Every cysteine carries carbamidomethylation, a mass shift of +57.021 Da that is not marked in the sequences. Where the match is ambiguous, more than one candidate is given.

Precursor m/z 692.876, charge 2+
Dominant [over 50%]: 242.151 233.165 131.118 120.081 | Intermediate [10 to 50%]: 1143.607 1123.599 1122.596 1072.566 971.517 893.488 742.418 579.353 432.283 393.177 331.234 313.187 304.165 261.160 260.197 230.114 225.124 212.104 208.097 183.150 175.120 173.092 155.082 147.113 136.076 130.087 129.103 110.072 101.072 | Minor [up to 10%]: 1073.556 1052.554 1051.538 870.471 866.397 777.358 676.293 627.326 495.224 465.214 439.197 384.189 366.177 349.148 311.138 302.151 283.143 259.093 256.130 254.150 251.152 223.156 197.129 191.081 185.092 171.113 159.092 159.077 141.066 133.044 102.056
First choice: LQATTQYFTALK
Match confidence: 99%
Modifications: none | Formula: C64H101N15O19 | Intensity explained: 56% | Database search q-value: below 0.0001 | Stretches of unproven order: L1-Q2
Peak labels:
101.072: imm. Q
120.081: imm. F
129.103: y1-H2O
130.087: y1-NH3
136.076: imm. Y
147.113: y1
155.082: internal AT-H2O
173.092: internal AT
212.104: internal TQ-H2O
225.124: b2-NH3
230.114: internal TQ
242.151: b2
260.197: y2
283.143: internal YF-CO
311.138: internal YF
313.187: b3
331.234: y3
393.177: internal TQY
432.283: y4
439.197: internal QYF
579.353: y5
627.326: y11-H2O++
742.418: y6
870.471: y7
971.517: y8
1072.566: y9
1143.607: y10

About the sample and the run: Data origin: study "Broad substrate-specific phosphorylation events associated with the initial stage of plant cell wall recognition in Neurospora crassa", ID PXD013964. The sample under study is from Neurospora crassa. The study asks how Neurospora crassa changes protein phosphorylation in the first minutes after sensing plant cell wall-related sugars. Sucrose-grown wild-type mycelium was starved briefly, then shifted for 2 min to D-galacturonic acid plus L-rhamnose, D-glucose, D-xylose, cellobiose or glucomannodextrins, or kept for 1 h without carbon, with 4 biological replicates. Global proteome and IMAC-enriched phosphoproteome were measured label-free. Experimental condition: strain: FGSC 2489; genotype: wild type; medium: Vogel's salts, pre-grown on 2% sucrose; treatment: D-xylose; dose: 2 mM; time: 2 minute. Enzyme: trypsin. Mass spectrometer used: Q Exactive.